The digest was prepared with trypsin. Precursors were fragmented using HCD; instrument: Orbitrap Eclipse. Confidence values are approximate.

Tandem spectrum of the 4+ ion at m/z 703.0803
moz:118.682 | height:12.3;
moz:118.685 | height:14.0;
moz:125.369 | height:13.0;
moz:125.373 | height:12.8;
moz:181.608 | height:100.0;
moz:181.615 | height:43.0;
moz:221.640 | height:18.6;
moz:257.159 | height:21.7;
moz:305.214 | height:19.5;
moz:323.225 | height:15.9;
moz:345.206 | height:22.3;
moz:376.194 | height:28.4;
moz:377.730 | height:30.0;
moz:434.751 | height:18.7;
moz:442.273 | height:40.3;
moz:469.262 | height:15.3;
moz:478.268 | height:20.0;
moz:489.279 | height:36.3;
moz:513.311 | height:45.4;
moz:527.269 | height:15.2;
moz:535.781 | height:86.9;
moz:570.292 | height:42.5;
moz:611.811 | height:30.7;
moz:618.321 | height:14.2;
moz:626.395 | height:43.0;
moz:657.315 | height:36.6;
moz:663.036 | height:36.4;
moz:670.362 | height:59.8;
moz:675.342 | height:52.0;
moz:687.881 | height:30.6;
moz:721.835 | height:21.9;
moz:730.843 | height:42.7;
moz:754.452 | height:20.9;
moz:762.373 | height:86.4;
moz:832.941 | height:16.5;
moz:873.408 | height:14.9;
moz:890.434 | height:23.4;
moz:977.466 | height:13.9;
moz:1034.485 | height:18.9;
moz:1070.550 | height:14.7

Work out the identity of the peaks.
y3 (376.194), y4 (489.279), y5 (618.321), y6 (675.342), y7 (762.373), y8 (890.434), y9 (977.466), y10 (1034.485), b1 (442.273), b1^2 (221.640), b2 (513.311), b2^2 (257.159), b3 (626.395), b4 (754.452), b4^2 (377.730), b5^2 (434.751), b6^2 (478.268), b7 (1070.550), b7^2 (535.781), b10^2 (730.843), y8-NH3 (873.408), b6-H2O^2 (469.262), b7-NH3^2 (527.269), b9-H2O^2 (657.315), b10-H2O^2 (721.835), whole tag (305.214)

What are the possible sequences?
(+304.21)-HALQNSDC(+57.02)TELDSGSQSGELSNR
Assignment confidence: almost certain